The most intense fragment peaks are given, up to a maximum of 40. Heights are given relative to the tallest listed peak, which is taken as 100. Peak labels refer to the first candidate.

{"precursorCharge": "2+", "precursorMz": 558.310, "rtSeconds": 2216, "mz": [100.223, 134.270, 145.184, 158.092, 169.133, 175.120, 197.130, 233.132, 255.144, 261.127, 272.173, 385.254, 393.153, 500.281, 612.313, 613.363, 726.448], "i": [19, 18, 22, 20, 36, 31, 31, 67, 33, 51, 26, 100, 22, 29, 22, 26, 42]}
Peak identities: 158.09 -> y1-NH3, 175.12 -> y1, 197.13 -> b2-CH4SO, 233.13 -> a2, 255.14 -> y2-NH3, 261.13 -> b2, 272.17 -> y2, 385.25 -> y3, 500.28 -> y4, 613.36 -> y5, 726.45 -> y6
Top candidate: M[Oxidation]LEILDIPR (prob. 50%); or M[Oxidation]LELLDIPR (prob. 50%)
Leucine and isoleucine cannot be told apart here.
Neutral mass: 1114.605 Da

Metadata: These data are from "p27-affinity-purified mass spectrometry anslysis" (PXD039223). Experimental condition: organism: Homo sapiens; strain: HEK293T; material: cells; genotype: overexpression of Flag-tagged p27 (CDKN1B); treatment: IgG control immunoprecipitation; extract: immunoprecipitate. The protein sample was treated with trypsin for digestion. Fragmentation: HCD; instrument: Q Exactive HF.